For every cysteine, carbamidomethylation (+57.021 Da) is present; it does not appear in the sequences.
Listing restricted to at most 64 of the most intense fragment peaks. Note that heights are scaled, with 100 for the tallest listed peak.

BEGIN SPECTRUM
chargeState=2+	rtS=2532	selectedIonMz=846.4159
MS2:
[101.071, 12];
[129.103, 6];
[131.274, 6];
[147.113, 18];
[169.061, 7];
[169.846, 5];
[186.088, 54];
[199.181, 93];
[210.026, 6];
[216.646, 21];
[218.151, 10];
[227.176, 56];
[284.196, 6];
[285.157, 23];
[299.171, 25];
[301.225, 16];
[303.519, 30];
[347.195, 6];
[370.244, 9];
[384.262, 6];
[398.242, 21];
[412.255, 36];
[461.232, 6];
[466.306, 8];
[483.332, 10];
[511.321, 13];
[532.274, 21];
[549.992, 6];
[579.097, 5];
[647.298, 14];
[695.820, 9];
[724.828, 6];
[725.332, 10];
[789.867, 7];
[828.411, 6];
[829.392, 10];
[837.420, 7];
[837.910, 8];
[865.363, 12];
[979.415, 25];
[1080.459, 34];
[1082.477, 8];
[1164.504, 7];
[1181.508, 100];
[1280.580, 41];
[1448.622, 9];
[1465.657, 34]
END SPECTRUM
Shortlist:
* IIGQVTTNW[Dioxidation]DANEAK	probable, 90%
Molecular formula: C72H114N20O27
Theoretical neutral mass: 1690.8162 Da
Mass error: +0.6 ppm
Matched intensity: 83%
Cleavages seen: 14 of 14
Source protein: Sugar ABC transporter substrate-binding protein (chvE, A0ABT6TLF7)
Position in protein: 216-230
Identified fragments: Q immonium (101.071); y1-18 (129.103); y1 (147.113); GQ internal (186.088); a2 (199.181); y2 (218.151); b2 (227.176); b3 (284.196); GQV internal (285.157); IGQ internal (299.171); y3 (347.195); a4 (384.262); IGQV internal (398.242); b4 (412.255); y4 (461.232); a5 (483.332); b5 (511.321); y5 (532.274); y6 (647.298); y12-18^2+ (695.820); y13-17^2+ (724.828); y13-17^2+ 13C (725.332); y14^2+ (789.867); prec-18^2+ (837.420); prec-17^2+ (837.910); y7 (865.363); y8 (979.415); y9 (1080.459); y10 (1181.508); y11 (1280.580); y13-17 (1448.622); y13 (1465.657)

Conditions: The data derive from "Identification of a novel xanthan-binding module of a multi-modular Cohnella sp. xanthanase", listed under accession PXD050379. Species: Cohnella sp. Experimental condition: strain: 56 VKM B-36720; genome: JAZDQE000000000; material: culture supernatant (secretome); extract: in-gel tryptic digest. Digestion of the proteins employed trypsin. The peptide ions were fragmented by HCD; the mass spectrometer was Q Exactive HF.